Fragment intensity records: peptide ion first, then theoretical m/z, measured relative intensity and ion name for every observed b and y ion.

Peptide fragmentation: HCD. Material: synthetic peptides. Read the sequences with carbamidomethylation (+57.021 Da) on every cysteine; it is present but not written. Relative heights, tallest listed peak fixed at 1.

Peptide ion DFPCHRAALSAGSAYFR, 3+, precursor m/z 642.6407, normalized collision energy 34
<pre>
	175.119	0.191 (y1)
	263.103	0.058 (b2)
	322.187	0.051 (y2)
	429.709	0.016 (y8++)
	442.695	0.017 (b7++)
	478.214	0.053 (b8++)
	485.251	0.071 (y3)
	486.251	0.011 (y9++)
	534.756	0.024 (b9++)
	556.288	0.115 (y4)
	557.288	0.025 (y11++)
	578.272	0.014 (b10++)
	613.790	0.011 (b11++)
	635.339	0.073 (y12++)
	700.341	0.325 (y6)
	703.868	0.240 (y13++)
	771.378	0.170 (y7)
	783.883	0.311 (y14++)
	832.410	1.000 (y15++)
	858.410	0.281 (y8)
	971.495	0.055 (y9)
	1042.532	0.044 (y10)
	1113.569	0.044 (y11)
</pre>

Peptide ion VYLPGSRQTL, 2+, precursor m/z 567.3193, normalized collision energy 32
<pre>
	132.102	0.005 (y1)
	233.150	0.003 (y2)
	263.139	0.425 (b2)
	376.223	0.019 (b3)
	379.711	0.371 (y7++)
	436.253	0.031 (y8++)
	517.309	0.004 (y4)
	604.341	0.017 (y5)
	661.363	0.123 (y6)
	758.416	1.000 (y7)
	871.500	0.156 (y8)
	901.489	0.003 (b8)
	1034.563	0.027 (y9)
</pre>

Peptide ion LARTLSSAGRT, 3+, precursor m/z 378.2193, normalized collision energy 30
<pre>
	120.066	0.037 (y1)
	171.118	0.006 (b3++)
	185.128	0.039 (b2)
	202.616	0.031 (y4++)
	221.642	0.036 (b4++)
	246.132	0.034 (y5++)
	276.167	0.018 (y2)
	278.184	0.013 (b5++)
	289.648	0.009 (y6++)
	321.700	0.022 (b6++)
	333.188	0.614 (y3)
	341.230	0.106 (b3)
	365.216	0.005 (b7++)
	404.225	0.720 (y4)
	442.277	0.264 (b4)
	474.765	0.181 (y9++)
	491.257	0.775 (y5)
	510.283	1.000 (y10++)
	555.361	0.242 (b5)
	578.289	0.450 (y6)
	642.393	0.099 (b6)
	691.373	0.023 (y7)
	729.425	0.042 (b7)
	792.421	0.022 (y8)
</pre>

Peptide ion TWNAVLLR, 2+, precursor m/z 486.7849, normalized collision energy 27
<pre>
	175.119	0.043 (y1)
	250.681	0.001 (y4++)
	288.134	0.393 (b2)
	288.203	0.034 (y2)
	401.287	0.108 (y3)
	402.177	0.047 (b3)
	436.261	0.024 (y7++)
	473.214	0.035 (b4)
	500.355	0.149 (y4)
	571.393	0.219 (y5)
	572.283	0.006 (b5)
	685.436	1.000 (y6)
	871.515	0.019 (y7)
</pre>

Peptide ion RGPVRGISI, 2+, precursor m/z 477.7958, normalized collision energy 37
<pre>
	132.102	0.471 (y1)
	214.130	0.149 (b2)
	219.134	0.916 (y2)
	283.680	0.479 (b5++)
	312.190	0.276 (b6++)
	368.732	0.226 (b7++)
	371.235	0.076 (y7++)
	410.251	0.474 (b4)
	412.248	0.612 (b8++)
	545.341	0.102 (y5)
	741.462	0.449 (y7)
	798.483	1.000 (y8)
</pre>

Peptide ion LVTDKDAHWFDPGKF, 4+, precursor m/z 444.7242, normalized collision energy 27
<pre>
	166.086	0.337 (y1)
	213.160	0.468 (b2)
	224.631	0.167 (y4++)
	282.145	0.016 (y5++)
	294.181	0.144 (y2)
	314.207	0.014 (b3)
	351.203	0.114 (y3)
	443.547	0.023 (b11+++)
	448.255	1.000 (y4)
	448.719	0.019 (y7++)
	449.888	0.035 (y11+++)
	488.230	0.041 (y12+++)
	521.912	0.399 (y13+++)
	533.769	0.024 (b9++)
	552.767	0.044 (y9++)
	554.935	0.322 (y14+++)
	563.282	0.083 (y5)
	610.280	0.024 (y10++)
	664.817	0.107 (b11++)
	674.328	0.037 (y11++)
	710.351	0.084 (y6)
	731.841	0.054 (y12++)
	743.393	0.018 (b7)
	782.365	0.053 (y13++)
	880.452	0.041 (b8)
	896.430	0.031 (y7)
</pre>

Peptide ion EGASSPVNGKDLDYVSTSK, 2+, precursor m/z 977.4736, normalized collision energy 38
<pre>
	147.113	0.141 (y1)
	187.071	0.182 (b2)
	234.145	0.841 (y2)
	258.108	0.417 (b3)
	335.193	0.200 (y3)
	422.225	1.000 (y4)
	521.293	0.204 (y5)
	529.225	0.117 (b6)
	684.356	0.393 (y6)
	761.891	0.133 (y14++)
	912.467	0.185 (y8)
	1027.494	0.401 (y9)
	1326.654	0.154 (y12)
</pre>

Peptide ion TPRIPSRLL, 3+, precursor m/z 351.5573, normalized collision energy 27
<pre>
	132.102	0.013 (y1)
	178.108	0.011 (b3++)
	199.108	0.002 (b2)
	234.650	0.007 (b4++)
	245.186	0.005 (y2)
	283.176	0.001 (b5++)
	293.190	0.056 (y5++)
	349.732	0.001 (y6++)
	355.209	0.047 (b3)
	401.287	0.013 (y3)
	404.743	0.012 (b7++)
	427.782	0.067 (y7++)
	461.285	0.005 (b8++)
	468.293	0.057 (b4)
	476.309	1.000 (y8++)
	488.319	0.102 (y4)
	585.372	0.148 (y5)
	698.456	0.013 (y6)
</pre>

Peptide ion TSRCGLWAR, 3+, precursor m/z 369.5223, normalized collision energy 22
<pre>
	173.098	0.011 (b3++)
	175.119	0.077 (y1)
	189.087	0.022 (b2)
	216.621	0.104 (y3++)
	246.156	0.260 (y2)
	253.113	0.007 (b4++)
	273.163	0.025 (y4++)
	281.624	0.048 (b5++)
	338.166	0.097 (b6++)
	345.188	0.021 (b3)
	381.689	0.003 (y6++)
	431.205	0.035 (b7++)
	432.235	1.000 (y3)
	459.740	0.206 (y7++)
	466.724	0.004 (b8++)
	503.256	0.806 (y8++)
	505.219	0.007 (b4)
	545.319	0.053 (y4)
	562.240	0.179 (b5)
	602.341	0.022 (y5)
	675.324	0.156 (b6)
	762.372	0.008 (y6)
</pre>

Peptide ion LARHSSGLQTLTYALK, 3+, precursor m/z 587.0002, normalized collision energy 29
<pre>
	147.113	0.257 (y1)
	185.128	0.042 (b2)
	239.648	0.033 (b4++)
	260.197	0.192 (y2)
	283.164	0.094 (b5++)
	298.176	0.029 (y5++)
	326.680	0.110 (b6++)
	331.234	0.194 (y3)
	341.230	0.078 (b3)
	354.718	0.018 (y6++)
	355.191	0.548 (b7++)
	411.733	0.657 (b8++)
	469.271	0.055 (y8++)
	475.762	1.000 (b9++)
	478.288	0.140 (b4)
	494.297	0.234 (y4)
	525.813	0.006 (y9++)
	526.286	0.322 (b10++)
	565.320	0.095 (b5)
	582.828	0.079 (b11++)
	595.345	0.598 (y5)
	633.352	0.112 (b12++)
	641.356	0.008 (y12++)
	652.353	0.090 (b6)
	708.429	0.440 (y6)
	709.374	0.511 (b7)
	709.886	0.014 (y13++)
	714.883	0.054 (b13++)
	750.402	0.147 (b14++)
	787.936	0.031 (y14++)
	806.944	0.021 (b15++)
	809.477	0.941 (y7)
	822.458	0.634 (b8)
	823.455	0.273 (y15++)
	937.535	0.363 (y8)
	950.517	0.096 (b9)
	1050.619	0.023 (y9)
	1051.564	0.022 (b10)
	1107.641	0.049 (y10)
	1164.648	0.010 (b11)
	1194.673	0.011 (y11)
</pre>

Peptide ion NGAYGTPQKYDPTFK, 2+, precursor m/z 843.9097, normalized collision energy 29
<pre>
	147.113	0.079 (y1)
	172.072	0.186 (b2)
	243.109	0.399 (b3)
	294.181	0.112 (y2)
	492.282	1.000 (y4)
	722.859	0.197 (y12++)
	758.378	0.071 (y13++)
	770.372	0.070 (y6)
	786.888	0.081 (y14++)
	1080.511	0.106 (b10)
	1123.578	0.733 (y9)
	1195.538	0.563 (b11)
	1281.647	0.206 (y11)
	1444.711	0.085 (y12)
</pre>

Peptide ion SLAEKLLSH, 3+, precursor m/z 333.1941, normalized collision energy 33
<pre>
	156.077	1.000 (y1)
	201.123	0.080 (b2)
	243.109	0.355 (y2)
	356.193	0.091 (y3)
	399.229	0.068 (y7++)
	469.277	0.133 (y4)
</pre>

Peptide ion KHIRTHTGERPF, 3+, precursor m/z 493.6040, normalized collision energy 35
<pre>
	166.086	0.043 (y1)
	263.139	0.089 (y2)
	266.161	0.040 (b2)
	387.230	0.042 (b6++)
	419.240	0.036 (y3)
	550.783	0.158 (y9++)
	605.304	0.094 (y5)
	607.325	0.637 (y10++)
	675.855	1.000 (y11++)
	706.352	0.082 (y6)
	843.411	0.034 (y7)
	944.458	0.030 (y8)
</pre>

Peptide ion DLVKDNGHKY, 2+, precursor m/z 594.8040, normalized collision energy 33
<pre>
	182.081	0.045 (y1)
	229.118	1.000 (b2)
	310.176	0.497 (y2)
	328.187	0.099 (b3)
	431.214	0.323 (y7++)
	440.220	0.070 (b8++)
	447.235	0.106 (y3)
	456.282	0.032 (b4)
	480.749	0.402 (y8++)
	504.267	0.899 (b9++)
	537.291	0.166 (y9++)
	571.309	0.084 (b5)
	618.299	0.191 (y5)
	685.352	0.043 (b6)
	733.326	0.476 (y6)
	742.373	0.104 (b7)
	861.421	0.917 (y7)
	879.432	0.424 (b8)
	960.490	0.396 (y8)
</pre>